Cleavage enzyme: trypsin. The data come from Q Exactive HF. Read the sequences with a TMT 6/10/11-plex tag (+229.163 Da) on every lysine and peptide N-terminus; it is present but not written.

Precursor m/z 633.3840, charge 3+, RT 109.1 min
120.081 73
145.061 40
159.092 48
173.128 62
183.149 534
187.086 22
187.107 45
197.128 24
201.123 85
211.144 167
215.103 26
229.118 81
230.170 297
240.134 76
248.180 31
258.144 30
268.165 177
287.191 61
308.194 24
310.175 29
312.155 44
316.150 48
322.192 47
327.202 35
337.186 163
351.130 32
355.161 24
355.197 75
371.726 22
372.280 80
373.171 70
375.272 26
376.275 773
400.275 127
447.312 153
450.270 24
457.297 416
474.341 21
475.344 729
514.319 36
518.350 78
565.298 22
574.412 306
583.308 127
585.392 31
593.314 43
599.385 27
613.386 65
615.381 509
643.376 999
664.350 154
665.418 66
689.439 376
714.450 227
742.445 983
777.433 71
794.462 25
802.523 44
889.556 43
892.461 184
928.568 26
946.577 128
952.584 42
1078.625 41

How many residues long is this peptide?
It contains 14 residues.

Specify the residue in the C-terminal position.
K (lysine).

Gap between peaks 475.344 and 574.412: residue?
Here the gap is 99.068, a match for valine (V) with its residue mass of 99.068.

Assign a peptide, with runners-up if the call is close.
GIGWVPIGSLDVVK (99%)

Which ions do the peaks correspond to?
y(1) (376.275); y(2) (475.344); y(3) (574.412); y(4) (689.439); y(5) (802.523); y(6) (889.556); y(7) (946.577); b(1) (287.191); b(2) (400.275); b(3) (457.297); b(4) (643.376); b(5) (742.445); b(7) (952.584); y(7)-H2O (928.568); b(9)-H2O (1078.625); a(2) (372.280); a(4) (615.381); a(5) (714.450); internal GS (145.061); internal SL-CO (173.128); internal PI-CO (183.149); internal DV-CO (187.107); internal VP (197.128); internal SL (201.123); internal PI (211.144); internal DV (215.103); internal LD (229.118); internal IGS-H2O (240.134); internal IGS (258.144); internal PIG (268.165); internal SLD (316.150); internal PIGS (355.197); internal GSLD (373.171); internal PIGSLD (583.308); imm W (159.092); whole tag (230.170)
Probably mixed in: DFTAIDLTEFAAK/3 at m/z 634.02, with y(2) (447.312); y(3) (518.350); b(3) (593.314); b(4) (664.350); y(4) (665.418); b(5) (777.433); y(5) (794.462); b(6) (892.461)